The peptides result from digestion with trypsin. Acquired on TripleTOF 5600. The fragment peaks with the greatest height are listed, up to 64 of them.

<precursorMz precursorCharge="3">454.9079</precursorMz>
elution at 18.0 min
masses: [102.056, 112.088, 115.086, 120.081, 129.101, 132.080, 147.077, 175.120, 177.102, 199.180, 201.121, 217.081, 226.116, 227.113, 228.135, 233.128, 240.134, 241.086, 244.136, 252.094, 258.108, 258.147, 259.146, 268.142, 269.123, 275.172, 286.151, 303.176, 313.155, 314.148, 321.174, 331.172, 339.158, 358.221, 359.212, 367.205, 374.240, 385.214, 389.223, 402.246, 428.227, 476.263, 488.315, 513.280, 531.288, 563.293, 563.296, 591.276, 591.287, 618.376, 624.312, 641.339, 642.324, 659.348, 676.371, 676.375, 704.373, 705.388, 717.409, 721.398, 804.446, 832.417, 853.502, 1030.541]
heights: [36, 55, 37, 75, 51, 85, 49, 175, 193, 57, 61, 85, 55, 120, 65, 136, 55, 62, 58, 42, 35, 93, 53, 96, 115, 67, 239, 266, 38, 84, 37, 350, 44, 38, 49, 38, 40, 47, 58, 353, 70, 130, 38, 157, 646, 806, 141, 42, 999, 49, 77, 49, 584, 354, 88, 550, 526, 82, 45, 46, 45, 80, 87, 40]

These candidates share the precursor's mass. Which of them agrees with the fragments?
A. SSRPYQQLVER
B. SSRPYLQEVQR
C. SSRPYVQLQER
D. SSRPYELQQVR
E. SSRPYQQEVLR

Which one? B, SSRPYLQEVQR. Count of matched b and y ions: 4 for A, 10 for B, 4 for C, 5 for D and 4 for E.

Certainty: 0.98
Fragment ions: 102.056 = Imm-E, 112.088 = Imm-R-NH3, 147.077 = a(2), 175.120 = y(1), 228.135 = internal VQ, 258.108 = internal QE, 286.151 = y(2)-NH3, 303.176 = y(2), 314.148 = b(3)-NH3, 321.174 = y(5)-H2O 2+, 331.172 = b(3), 385.214 = y(3)-NH3, 402.246 = y(3), 428.227 = b(4), 513.280 = y(4)-H2O, 531.288 = y(4), 563.293 = a(5), 591.287 = b(5), 641.339 = y(5)-H2O, 642.324 = y(5)-NH3, 659.348 = y(5), 676.375 = a(6), 704.373 = b(6), 832.417 = b(7)